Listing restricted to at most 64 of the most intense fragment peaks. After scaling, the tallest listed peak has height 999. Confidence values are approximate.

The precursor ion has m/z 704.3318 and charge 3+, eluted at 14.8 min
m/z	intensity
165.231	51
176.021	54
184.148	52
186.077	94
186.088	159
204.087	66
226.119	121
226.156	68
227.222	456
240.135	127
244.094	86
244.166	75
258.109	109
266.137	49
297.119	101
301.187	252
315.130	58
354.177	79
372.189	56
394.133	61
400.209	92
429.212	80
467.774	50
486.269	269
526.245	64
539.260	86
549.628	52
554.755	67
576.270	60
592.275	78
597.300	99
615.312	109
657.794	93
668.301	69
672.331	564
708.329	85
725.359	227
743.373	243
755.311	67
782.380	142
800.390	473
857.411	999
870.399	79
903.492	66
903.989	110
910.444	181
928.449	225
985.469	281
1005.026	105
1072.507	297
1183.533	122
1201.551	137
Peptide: GGEKPQQGQESGAGGAGEGQGPK
Conf.: confident, 99%
Modified residues: none; Monoisotopic mass: 2109.9675 Da; Mass error: +2.9 ppm; Explained intensity: 77%; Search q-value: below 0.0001; From protein: Bifunctional glutamate/proline--tRNA ligase (eprs1, A0A8M3ARK1); Location: 1165-1187; Protein's organism: Danio rerio; Precursor neutral mass: 2109.974 Da
Annotation:
244.166 y2
301.187 y3
486.269 y5
615.312 y6
672.331 y7
743.373 y8
800.390 y9
857.411 y10
429.212 y10^2
928.449 y11
985.469 y12
1072.507 y13
1201.551 y14
870.399 y19^2
244.094 b3
372.189 b4
597.300 b6
725.359 b7
782.380 b8
910.444 b9
1183.533 b12
592.275 b12^2
226.156 y2-18
354.177 b4-18
226.119 b5-18^2
708.329 b7-17
554.755 b11-18^2
186.088 internal QG
258.109 internal QE
297.119 internal GQE-18
315.130 internal GQE
539.260 internal PQQGQ
668.301 internal PQQGQE

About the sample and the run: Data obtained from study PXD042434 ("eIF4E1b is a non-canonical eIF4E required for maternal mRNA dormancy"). Sample source (organism): Danio rerio. Digested with trypsin. Spectra were acquired by HCD fragmentation.